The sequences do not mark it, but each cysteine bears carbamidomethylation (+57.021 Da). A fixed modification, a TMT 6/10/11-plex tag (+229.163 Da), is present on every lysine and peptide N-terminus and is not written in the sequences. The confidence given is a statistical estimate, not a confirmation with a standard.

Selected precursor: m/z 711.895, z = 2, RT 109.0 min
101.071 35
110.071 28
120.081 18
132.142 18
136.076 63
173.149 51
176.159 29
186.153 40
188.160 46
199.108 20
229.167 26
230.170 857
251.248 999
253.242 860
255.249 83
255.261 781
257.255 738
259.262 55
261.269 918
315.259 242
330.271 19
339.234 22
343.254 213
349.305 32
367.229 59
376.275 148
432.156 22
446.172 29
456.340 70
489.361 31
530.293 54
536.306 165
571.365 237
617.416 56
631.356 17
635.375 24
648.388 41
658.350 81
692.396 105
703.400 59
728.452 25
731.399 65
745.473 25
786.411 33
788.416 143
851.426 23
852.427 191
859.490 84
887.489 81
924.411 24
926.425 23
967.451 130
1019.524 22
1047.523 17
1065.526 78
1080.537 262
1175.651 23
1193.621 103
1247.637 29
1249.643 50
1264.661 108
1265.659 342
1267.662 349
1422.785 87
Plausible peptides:
1. ILDCGVCK (secure)
Modified residues: only the fixed ones
Theoretical neutral mass: 1421.7776 Da
Stretches of unproven order: none
Identified fragments: whole tag (230.170), a1 (315.259), b1 (343.254), y1 (376.275), internal DCGV (432.156), internal LDCG (446.172), b2 (456.340), y2 (536.306), b3 (571.365), y3 (635.375), y4 (692.396), a4 (703.400), b4 (731.399), b5 (788.416), y5 (852.427), a6 (859.490), b6 (887.489), y6 (967.451), a7 (1019.524), b7 (1047.523), y7 (1080.537), p (1422.785)

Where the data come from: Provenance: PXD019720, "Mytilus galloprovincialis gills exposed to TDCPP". Sample source (organism): Mytilus galloprovincialis. Digestion was done with trypsin. The mass spectrometer was LTQ Orbitrap Elite.